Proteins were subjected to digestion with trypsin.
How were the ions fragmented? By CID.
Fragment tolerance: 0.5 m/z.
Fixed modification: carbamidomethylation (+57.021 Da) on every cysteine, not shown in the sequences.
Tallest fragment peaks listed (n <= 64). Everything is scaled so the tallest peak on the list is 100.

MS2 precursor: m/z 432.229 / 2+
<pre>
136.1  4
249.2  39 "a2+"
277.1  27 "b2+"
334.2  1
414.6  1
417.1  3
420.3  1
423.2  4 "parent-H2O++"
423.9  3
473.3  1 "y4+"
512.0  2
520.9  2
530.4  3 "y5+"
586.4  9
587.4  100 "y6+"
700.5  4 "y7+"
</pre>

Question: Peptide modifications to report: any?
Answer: Yes. Modification entry: a heavy SILAC label on K8.

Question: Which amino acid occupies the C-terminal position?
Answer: K = lysine.

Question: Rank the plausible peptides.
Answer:
* YLGGFNGK[Label:13C(6)15N(2)] (confidence 0.99)

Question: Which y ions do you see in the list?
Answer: y4, y5, y6 and y7.

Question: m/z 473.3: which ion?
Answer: That peak, m/z 473.3, is y4+: the last 4 residues (FNGK), charge 1+.

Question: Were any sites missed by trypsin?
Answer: None.